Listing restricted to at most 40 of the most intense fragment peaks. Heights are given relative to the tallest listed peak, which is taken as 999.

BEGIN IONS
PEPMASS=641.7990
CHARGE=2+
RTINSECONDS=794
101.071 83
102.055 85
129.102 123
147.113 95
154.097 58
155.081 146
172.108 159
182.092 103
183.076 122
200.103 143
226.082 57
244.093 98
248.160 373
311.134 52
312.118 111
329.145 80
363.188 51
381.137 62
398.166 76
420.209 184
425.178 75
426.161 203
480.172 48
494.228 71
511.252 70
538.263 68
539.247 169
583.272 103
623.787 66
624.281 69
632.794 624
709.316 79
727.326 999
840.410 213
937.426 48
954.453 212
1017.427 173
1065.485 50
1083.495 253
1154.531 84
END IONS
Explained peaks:
ion	m/z
y1 +K	147.113
y2 +T	248.160
y3 +D	363.188
y4 +G	420.209
y5 +Y	583.272
y7 +SG	727.326
y8 +I	840.410
y9 +N	954.453
y10 +E	1083.495
y11 +A	1154.531
b2 +QA	200.103
b3 +E	329.145
y1-H2O	129.102
y7-H2O	709.316
y9-NH3	937.426
y10-H2O	1065.485
b2-H2O	182.092
b2-NH3	183.076
b3-H2O	311.134
b3-NH3	312.118
b4-H2O	425.178
b4-NH3	426.161
b5-H2O	538.263
b5-NH3	539.247
b10-H2O	1017.427
a1	101.071
a2	172.108
prec-H2O^2+	632.794
internal EN-H2O	226.082
internal EN	244.093
imm. E	102.055
Leading candidate: QAENISGYGDTK (secure)
Modifications: none; Molecular formula: C53H83N15O22; Calculated mass: 1281.5837 Da; Precursor mass error: -0.2 ppm; Protein's organism: Akkermansia muciniphila

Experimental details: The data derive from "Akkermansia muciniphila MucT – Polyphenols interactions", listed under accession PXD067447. The material is from Akkermansia muciniphila ATCC BAA-835. Recorded for this sample: strain: MucT (ATCC BAA-835); material: cells; medium: basal medium; treatment: vehicle control; time: 21 h. The sample was digested using trypsin. The instrument was Orbitrap Exploris 480, and the fragmentation method was HCD.